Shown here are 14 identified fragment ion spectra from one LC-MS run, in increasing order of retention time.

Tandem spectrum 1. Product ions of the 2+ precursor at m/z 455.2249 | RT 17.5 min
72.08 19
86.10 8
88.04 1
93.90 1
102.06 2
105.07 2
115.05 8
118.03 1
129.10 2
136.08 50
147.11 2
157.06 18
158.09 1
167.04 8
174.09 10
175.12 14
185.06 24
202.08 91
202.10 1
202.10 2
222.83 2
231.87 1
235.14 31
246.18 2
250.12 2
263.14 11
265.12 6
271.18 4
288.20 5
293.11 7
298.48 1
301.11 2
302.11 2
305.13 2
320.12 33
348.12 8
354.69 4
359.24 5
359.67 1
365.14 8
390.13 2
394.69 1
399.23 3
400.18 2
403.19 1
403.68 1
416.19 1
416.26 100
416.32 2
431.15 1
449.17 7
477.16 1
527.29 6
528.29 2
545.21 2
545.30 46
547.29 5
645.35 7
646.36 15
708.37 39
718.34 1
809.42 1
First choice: SNYEGALR
Certainty: 0.99
Modified residues: none
Precursor error: +0.1 ppm
Fragment ions:
- 86.10: imm(L/I)
- 102.06: imm(E)
- 136.08: imm(Y)
- 158.09: y1-NH3
- 174.09: a2
- 175.12: y1
- 185.06: b2-NH3
- 202.08: b2
- 265.12: int YE-CO
- 271.18: y2-NH3
- 288.20: y2
- 293.11: int YE
- 348.12: b3-NH3
- 354.69: y6(2+)
- 359.24: y3
- 365.14: b3
- 399.23: y4-NH3
- 416.26: y4
- 477.16: b4-NH3
- 527.29: y5-H2O
- 545.30: y5
- 708.37: y6

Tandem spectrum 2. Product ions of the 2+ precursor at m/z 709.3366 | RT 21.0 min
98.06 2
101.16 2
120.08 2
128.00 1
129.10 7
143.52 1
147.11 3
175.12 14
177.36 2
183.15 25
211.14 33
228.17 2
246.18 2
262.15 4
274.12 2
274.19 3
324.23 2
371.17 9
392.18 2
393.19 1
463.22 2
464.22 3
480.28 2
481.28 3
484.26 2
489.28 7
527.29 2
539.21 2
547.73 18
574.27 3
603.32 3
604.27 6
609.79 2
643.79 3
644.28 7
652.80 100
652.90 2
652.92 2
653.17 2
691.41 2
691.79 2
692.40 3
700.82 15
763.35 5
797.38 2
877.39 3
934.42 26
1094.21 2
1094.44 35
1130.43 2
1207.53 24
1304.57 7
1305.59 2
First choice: IPLC[Carbamidomethyl]GNC[Carbamidomethyl]NSQVR
Certainty: 0.99
Modified residues: carbamidomethylation on C4 and carbamidomethylation on C7
Precursor error: -1.1 ppm
Fragment ions:
- 175.12: y1
- 183.15: a2
- 211.14: b2
- 274.12: int LC[Carbamidomethyl]
- 274.19: y2
- 324.23: b3
- 371.17: int PLC[Carbamidomethyl]
- 484.26: b4
- 489.28: y4
- 539.21: y9-NH3(2+)
- 547.73: y9(2+)
- 603.32: y5
- 604.27: y10(2+)
- 643.79: y11-H2O(2+)
- 644.28: y11-NH3(2+)
- 652.80: y11(2+)
- 700.82: parent-NH3(2+)
- 763.35: y6
- 877.39: y7
- 934.42: y8
- 1094.44: y9
- 1207.53: y10
- 1304.57: y11

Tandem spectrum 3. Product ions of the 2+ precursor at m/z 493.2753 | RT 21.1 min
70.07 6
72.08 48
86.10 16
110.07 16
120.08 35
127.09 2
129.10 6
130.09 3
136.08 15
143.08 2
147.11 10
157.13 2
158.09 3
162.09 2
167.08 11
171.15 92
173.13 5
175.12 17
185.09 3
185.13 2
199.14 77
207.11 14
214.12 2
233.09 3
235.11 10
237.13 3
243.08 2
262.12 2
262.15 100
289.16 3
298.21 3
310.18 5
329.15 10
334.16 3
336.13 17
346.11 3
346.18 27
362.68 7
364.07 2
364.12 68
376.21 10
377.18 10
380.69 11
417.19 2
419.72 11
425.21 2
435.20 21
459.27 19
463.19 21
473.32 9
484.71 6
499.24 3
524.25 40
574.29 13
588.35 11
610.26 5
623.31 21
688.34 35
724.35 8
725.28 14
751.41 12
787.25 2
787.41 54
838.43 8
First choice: VVVNDLGGGR
Certainty: 0.99
Modified residues: none
Precursor error: +0.8 ppm
Fragment ions:
- 72.08: imm(V)
- 86.10: imm(L/I)
- 158.09: y1-NH3
- 171.15: a2
- 175.12: y1
- 199.14: b2
- 214.12: int VN
- 289.16: y3
- 298.21: b3
- 329.15: int VND
- 346.18: y4
- 459.27: y5
- 574.29: y6
- 688.34: y7
- 787.41: y8

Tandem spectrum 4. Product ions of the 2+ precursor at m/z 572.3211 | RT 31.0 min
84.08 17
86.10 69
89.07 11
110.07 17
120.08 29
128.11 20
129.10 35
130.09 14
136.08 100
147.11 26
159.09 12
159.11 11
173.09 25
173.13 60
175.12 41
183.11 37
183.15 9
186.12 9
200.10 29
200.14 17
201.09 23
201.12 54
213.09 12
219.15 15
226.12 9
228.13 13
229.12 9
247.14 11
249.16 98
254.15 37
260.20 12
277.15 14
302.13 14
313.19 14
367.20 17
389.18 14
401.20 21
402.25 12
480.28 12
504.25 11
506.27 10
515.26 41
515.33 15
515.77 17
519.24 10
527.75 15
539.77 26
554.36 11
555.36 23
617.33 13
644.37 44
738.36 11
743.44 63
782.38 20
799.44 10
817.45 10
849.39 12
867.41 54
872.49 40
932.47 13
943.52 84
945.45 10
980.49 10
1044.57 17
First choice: VTAEVELQVR
Certainty: 0.99
Modified residues: none
Precursor error: -1.7 ppm
Fragment ions:
- 86.10: imm(L/I)
- 173.13: a2
- 175.12: y1
- 183.11: b2-H2O
- 201.12: b2
- 254.15: b3-H2O
- 302.13: int TAE
- 401.20: b4
- 402.25: y3
- 515.33: y4
- 644.37: y5
- 743.44: y6
- 872.49: y7
- 943.52: y8
- 1044.57: y9
Likely co-fragmented peptide: YIEEELGYK/2 at m/z 572.28, with y1 147.11, b2 277.15, y3 367.20, y4 480.28, y6 738.36, y7 867.41, y8 980.49

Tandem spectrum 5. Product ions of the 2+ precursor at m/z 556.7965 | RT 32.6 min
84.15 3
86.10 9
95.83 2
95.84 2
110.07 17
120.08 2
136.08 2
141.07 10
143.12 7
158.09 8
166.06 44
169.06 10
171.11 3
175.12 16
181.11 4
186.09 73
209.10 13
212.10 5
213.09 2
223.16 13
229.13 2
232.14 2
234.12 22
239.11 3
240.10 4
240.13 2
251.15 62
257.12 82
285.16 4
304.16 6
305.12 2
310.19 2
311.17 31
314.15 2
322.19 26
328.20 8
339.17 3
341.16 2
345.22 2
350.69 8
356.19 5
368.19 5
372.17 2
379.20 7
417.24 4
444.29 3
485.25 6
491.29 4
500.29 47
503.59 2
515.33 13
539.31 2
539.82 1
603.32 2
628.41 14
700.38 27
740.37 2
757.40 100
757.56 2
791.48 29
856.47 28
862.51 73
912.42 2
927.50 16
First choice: ANAVGPWIER
Certainty: 0.99
Modified residues: none
Precursor error: +0.9 ppm
Fragment ions:
- 86.10: imm(L/I)
- 143.12: int AV-CO
- 158.09: a2
- 169.06: b2-NH3
- 171.11: int AV
- 175.12: y1
- 186.09: b2
- 229.13: a3
- 239.11: b3-H2O
- 240.10: b3-NH3
- 257.12: b3
- 285.16: int NAV
- 304.16: y2
- 328.20: a4
- 339.17: b4-NH3
- 341.16: int GPW
- 350.69: y5(2+)
- 356.19: b4
- 379.20: y6(2+)
- 417.24: y3
- 603.32: y4
- 700.38: y5
- 740.37: y6-NH3
- 757.40: y6
- 856.47: y7
- 927.50: y8
Likely co-fragmented peptide: IHAYIAVLGR/2 at m/z 556.83, with y2 232.14, b2 251.15, b3 322.19, y3 345.22, y4 444.29, b4 485.25, y5 515.33, y6 628.41, y7 791.48, y8 862.51

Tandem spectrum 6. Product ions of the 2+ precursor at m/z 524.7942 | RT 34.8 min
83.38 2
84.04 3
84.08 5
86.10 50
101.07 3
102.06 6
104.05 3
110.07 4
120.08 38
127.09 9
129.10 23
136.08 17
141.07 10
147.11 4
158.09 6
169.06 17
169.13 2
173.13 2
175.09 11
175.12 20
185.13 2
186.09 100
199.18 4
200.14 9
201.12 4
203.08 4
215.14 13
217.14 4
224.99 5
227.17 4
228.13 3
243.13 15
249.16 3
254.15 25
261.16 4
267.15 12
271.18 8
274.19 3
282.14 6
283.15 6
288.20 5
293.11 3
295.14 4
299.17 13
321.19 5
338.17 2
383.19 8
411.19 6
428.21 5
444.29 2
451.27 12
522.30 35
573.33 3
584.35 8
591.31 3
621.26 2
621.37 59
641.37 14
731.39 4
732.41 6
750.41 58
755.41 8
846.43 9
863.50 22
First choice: ANIEVAYLR
Certainty: 0.99
Modified residues: none
Precursor error: +2.4 ppm
Fragment ions:
- 84.04: imm(E-H2O)
- 86.10: imm(L/I)
- 102.06: imm(E)
- 136.08: imm(Y)
- 158.09: a2
- 169.06: b2-NH3
- 175.12: y1
- 186.09: b2
- 200.14: int NI-CO
- 215.14: int IE-CO
- 228.13: int NI
- 243.13: int IE
- 271.18: a3
- 282.14: b3-NH3
- 288.20: y2
- 299.17: b3
- 411.19: b4-NH3
- 428.21: b4
- 451.27: y3
- 522.30: y4
- 621.37: y5
- 750.41: y6
- 863.50: y7

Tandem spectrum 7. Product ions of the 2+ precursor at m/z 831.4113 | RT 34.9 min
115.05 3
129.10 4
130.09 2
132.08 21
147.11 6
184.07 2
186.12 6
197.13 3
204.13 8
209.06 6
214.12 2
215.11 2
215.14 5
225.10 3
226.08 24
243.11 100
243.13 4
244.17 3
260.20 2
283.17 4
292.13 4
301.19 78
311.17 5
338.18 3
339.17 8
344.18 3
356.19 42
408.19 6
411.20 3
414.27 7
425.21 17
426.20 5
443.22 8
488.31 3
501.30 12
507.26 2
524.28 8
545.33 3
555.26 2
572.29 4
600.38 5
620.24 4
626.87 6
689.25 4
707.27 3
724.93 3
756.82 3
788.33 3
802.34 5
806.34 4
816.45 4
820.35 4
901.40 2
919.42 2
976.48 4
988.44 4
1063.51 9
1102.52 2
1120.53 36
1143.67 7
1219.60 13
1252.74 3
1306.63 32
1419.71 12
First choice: NQISVGSC[Carbamidomethyl]SEVSLPGK
Certainty: 0.99
Modified residues: carbamidomethylation on C8
Precursor error: -0.6 ppm
Fragment ions:
- 129.10: y1-H2O
- 130.09: y1-NH3
- 147.11: y1
- 186.12: y2-H2O
- 204.13: y2
- 215.11: a2
- 225.10: b2-H2O
- 226.08: b2-NH3
- 243.11: b2
- 301.19: y3
- 338.18: b3-H2O
- 339.17: b3-NH3
- 356.19: b3
- 414.27: y4
- 425.21: b4-H2O
- 426.20: b4-NH3
- 443.22: b4
- 501.30: y5
- 524.28: b5-H2O
- 600.38: y6
- 816.45: y8
- 976.48: y9
- 1063.51: y10
- 1102.52: y11-H2O
- 1120.53: y11
- 1219.60: y12
- 1306.63: y13
- 1419.71: y14

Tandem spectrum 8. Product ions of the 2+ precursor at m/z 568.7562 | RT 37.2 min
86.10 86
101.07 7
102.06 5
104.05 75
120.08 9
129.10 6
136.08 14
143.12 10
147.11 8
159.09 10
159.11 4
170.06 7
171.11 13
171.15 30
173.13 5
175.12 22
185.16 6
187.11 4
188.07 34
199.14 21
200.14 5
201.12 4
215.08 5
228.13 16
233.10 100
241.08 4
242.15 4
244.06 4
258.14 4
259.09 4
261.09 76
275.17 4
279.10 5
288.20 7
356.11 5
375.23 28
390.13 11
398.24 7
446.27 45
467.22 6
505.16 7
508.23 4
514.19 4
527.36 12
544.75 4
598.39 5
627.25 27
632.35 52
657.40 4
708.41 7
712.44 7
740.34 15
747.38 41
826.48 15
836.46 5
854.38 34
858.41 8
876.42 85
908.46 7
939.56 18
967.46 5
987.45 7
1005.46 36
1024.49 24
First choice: MEEDWASLR
Certainty: 0.99
Modified residues: none
Precursor error: +0.9 ppm
Fragment ions:
- 86.10: imm(L/I)
- 102.06: imm(E)
- 104.05: imm(M)
- 159.09: imm(W)
- 173.13: int SL-CO
- 175.12: y1
- 201.12: int SL
- 233.10: a2
- 241.08: int EE-H2O
- 259.09: int EE
- 261.09: b2
- 288.20: y2
- 375.23: y3
- 390.13: b3
- 446.27: y4
- 505.16: b4
- 632.35: y5
- 747.38: y6
- 858.41: y7-H2O
- 876.42: y7
- 987.45: y8-H2O
- 1005.46: y8

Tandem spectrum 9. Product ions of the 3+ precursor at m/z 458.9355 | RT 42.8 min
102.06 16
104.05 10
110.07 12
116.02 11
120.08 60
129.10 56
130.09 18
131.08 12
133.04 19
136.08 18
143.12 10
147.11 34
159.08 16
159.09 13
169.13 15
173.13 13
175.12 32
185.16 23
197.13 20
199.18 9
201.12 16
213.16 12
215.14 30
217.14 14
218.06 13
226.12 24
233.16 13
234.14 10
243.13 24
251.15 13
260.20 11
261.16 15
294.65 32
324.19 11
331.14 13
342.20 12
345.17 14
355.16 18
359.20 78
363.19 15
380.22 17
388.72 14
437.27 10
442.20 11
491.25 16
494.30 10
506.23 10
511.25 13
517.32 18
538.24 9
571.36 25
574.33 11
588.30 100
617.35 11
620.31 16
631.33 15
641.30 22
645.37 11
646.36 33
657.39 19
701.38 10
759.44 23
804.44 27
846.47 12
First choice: LGKPFNFIVPSR
Certainty: 0.85
Modified residues: none
Precursor error: +2.0 ppm
Fragment ions:
- 120.08: imm(F)
- 143.12: a2
- 175.12: y1
- 359.20: y3
- 571.36: y5
- 804.44: b7
Likely co-fragmented peptide: ASLEAWLK/2 at m/z 459.26, with y1 147.11, b2 159.08, y2 260.20, y4 517.32, y5 646.36, y6 759.44, y7 846.47

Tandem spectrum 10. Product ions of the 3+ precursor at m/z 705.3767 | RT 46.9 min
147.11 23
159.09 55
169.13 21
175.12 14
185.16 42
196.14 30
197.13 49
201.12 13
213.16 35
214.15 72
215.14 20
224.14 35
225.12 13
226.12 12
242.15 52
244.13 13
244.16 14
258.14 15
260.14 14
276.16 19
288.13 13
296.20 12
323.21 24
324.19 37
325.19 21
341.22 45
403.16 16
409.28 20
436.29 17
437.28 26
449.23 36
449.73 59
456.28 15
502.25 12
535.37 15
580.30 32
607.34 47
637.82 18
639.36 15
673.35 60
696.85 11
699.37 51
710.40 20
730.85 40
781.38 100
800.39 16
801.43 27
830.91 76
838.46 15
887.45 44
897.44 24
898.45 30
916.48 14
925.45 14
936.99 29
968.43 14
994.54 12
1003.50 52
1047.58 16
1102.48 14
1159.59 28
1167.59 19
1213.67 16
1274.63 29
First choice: QLVIVTWDGVSDKPSNVEK
Certainty: 0.99
Modified residues: none
Precursor error: +1.3 ppm
Fragment ions:
- 147.11: y1
- 159.09: imm(W)
- 185.16: int LV-CO
- 201.12: int VT
- 213.16: int LV
- 214.15: a2
- 224.14: b2-H2O
- 225.12: b2-NH3
- 242.15: b2
- 258.14: y2-H2O
- 260.14: int TW-CO
- 276.16: y2
- 288.13: int TW
- 323.21: b3-H2O
- 324.19: b3-NH3
- 341.22: b3
- 403.16: int TWD
- 436.29: b4-H2O
- 437.28: b4-NH3
- 502.25: y9(2+)
- 580.30: y11(2+)
- 637.82: y12(2+)
- 673.35: y6
- 699.37: parent-H2O(3+)
- 730.85: y13(2+)
- 781.38: y14(2+)
- 830.91: y15(2+)
- 887.45: y16(2+)
- 916.48: y8
- 936.99: y17(2+)
- 994.54: b9-H2O
- 1003.50: y9
- 1159.59: y11
- 1274.63: y12

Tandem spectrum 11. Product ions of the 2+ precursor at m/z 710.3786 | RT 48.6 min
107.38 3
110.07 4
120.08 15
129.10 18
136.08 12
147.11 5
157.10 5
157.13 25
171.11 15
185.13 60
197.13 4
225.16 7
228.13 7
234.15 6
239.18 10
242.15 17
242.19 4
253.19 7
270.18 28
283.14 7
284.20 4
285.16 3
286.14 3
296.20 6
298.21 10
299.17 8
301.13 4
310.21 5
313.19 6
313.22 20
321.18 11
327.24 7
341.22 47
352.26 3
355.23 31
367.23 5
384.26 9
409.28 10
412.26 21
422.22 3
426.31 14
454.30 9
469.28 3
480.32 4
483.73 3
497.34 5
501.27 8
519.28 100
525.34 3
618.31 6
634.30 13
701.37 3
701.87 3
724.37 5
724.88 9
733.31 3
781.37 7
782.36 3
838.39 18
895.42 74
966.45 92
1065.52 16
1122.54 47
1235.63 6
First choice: LAIGVAGGFDPTSSK
Certainty: 0.99
Modified residues: none
Precursor error: +1.5 ppm
Fragment ions:
- 120.08: imm(F)
- 129.10: y1-H2O
- 147.11: y1
- 157.10: int GV
- 157.13: a2
- 171.11: int IG
- 185.13: b2
- 228.13: int GVA
- 234.15: y2
- 242.15: int AIG
- 270.18: int IGV
- 285.16: int GVAG
- 286.14: int PTS
- 298.21: b3
- 321.18: y3
- 327.24: a4
- 341.22: int AIGV
- 355.23: b4
- 422.22: y4
- 454.30: b5
- 483.73: y10(2+)
- 497.34: a6
- 501.27: y5-H2O
- 519.28: y5
- 525.34: b6
- 618.31: y13(2+)
- 634.30: y6
- 701.37: parent-H2O(2+)
- 701.87: parent-NH3(2+)
- 781.37: y7
- 838.39: y8
- 895.42: y9
- 966.45: y10
- 1065.52: y11
- 1122.54: y12
- 1235.63: y13

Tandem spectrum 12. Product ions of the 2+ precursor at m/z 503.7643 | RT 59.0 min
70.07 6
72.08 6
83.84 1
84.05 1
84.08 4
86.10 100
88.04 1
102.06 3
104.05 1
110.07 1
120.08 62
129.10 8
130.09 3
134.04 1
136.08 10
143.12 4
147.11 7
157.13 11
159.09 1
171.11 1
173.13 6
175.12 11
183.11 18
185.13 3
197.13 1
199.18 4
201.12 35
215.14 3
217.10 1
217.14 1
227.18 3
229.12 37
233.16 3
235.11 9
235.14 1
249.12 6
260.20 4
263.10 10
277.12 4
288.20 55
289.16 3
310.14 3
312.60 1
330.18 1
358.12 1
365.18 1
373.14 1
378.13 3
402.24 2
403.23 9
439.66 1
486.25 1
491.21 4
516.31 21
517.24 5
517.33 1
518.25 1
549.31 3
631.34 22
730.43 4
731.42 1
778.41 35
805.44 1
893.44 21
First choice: LDFDIDLR
Certainty: 0.99
Modified residues: none
Precursor error: +0.9 ppm
Fragment ions:
- 86.10: imm(L/I)
- 88.04: imm(D)
- 120.08: imm(F)
- 175.12: y1
- 201.12: a2
- 229.12: b2
- 235.11: int DF-CO
- 263.10: int DF
- 288.20: y2
- 378.13: int DFD
- 403.23: y3
- 491.21: b4
- 516.31: y4
- 631.34: y5
- 778.41: y6
- 893.44: y7

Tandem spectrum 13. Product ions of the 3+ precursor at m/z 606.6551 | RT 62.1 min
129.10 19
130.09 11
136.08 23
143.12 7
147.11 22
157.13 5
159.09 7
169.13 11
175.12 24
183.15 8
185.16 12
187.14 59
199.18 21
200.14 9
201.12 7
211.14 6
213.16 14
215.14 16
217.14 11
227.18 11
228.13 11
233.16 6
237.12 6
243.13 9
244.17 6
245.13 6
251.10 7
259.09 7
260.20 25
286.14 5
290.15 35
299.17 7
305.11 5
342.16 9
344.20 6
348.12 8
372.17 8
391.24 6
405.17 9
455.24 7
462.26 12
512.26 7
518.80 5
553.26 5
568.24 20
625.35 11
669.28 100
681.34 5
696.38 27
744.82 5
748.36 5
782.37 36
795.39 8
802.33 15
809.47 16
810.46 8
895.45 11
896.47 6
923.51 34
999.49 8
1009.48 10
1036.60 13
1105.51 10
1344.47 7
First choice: FGHLGIAINLITYDDR
Certainty: 0.99
Modified residues: none
Precursor error: -2.0 ppm
Fragment ions:
- 136.08: imm(Y)
- 175.12: y1
- 187.14: int IT-CO
- 199.18: int LI-CO
- 200.14: int IN-CO
- 215.14: int IT
- 227.18: int LI
- 228.13: int IN
- 290.15: y2
- 342.16: b3
- 405.17: y3
- 455.24: b4
- 462.26: b9(2+)
- 512.26: b5
- 518.80: b10(2+)
- 568.24: y4
- 625.35: b6
- 669.28: y5
- 696.38: b7
- 782.37: y6
- 809.47: b8
- 895.45: y7
- 923.51: b9
- 1036.60: b10

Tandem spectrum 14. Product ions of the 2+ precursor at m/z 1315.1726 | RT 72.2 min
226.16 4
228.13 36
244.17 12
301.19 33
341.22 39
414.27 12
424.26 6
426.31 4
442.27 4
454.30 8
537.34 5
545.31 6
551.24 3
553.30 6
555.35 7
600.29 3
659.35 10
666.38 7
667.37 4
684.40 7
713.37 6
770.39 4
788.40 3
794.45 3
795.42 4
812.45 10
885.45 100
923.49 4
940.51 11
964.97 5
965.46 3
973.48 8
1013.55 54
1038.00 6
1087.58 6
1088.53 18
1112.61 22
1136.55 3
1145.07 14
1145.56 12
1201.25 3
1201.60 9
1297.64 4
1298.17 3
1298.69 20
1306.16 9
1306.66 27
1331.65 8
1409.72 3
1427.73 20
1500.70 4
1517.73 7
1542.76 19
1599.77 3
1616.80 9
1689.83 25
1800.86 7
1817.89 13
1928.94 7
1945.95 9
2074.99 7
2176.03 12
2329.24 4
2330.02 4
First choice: LNILTEQQFDEWVKPENMLGPK
Certainty: 0.99
Modified residues: none
Precursor error: +1.9 ppm
Fragment ions:
- 226.16: y2-H2O
- 228.13: b2
- 244.17: y2
- 301.19: y3
- 341.22: b3
- 414.27: y4
- 426.31: a4
- 442.27: int NILT
- 454.30: b4
- 537.34: b5-H2O
- 545.31: y5
- 555.35: b5
- 659.35: y6
- 666.38: b6-H2O
- 684.40: b6
- 770.39: y7-H2O
- 788.40: y7
- 794.45: b7-H2O
- 795.42: b7-NH3
- 812.45: b7
- 885.45: y8
- 923.49: b8-NH3
- 940.51: b8
- 964.97: y16-NH3(2+)
- 973.48: y16(2+)
- 1013.55: y9
- 1038.00: y17(2+)
- 1087.58: b9
- 1088.53: y18(2+)
- 1112.61: y10
- 1136.55: y19-NH3(2+)
- 1145.07: y19(2+)
- 1201.60: y20(2+)
- 1298.69: y11
- 1306.16: parent-H2O(2+)
- 1306.66: parent-NH3(2+)
- 1331.65: b11
- 1409.72: y12-H2O
- 1427.73: y12
- 1500.70: b12-NH3
- 1517.73: b12
- 1542.76: y13
- 1599.77: b13-NH3
- 1616.80: b13
- 1689.83: y14
- 1800.86: y15-NH3
- 1817.89: y15
- 1928.94: y16-NH3
- 1945.95: y16
- 2074.99: y17
- 2176.03: y18

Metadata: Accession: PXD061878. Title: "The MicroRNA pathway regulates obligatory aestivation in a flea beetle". organism=Psylliodes chrysocephalus. Sample details: material: whole body, adult females (pool of 4). The digest was prepared with trypsin. Spectra were recorded on Q Exactive using HCD fragmentation.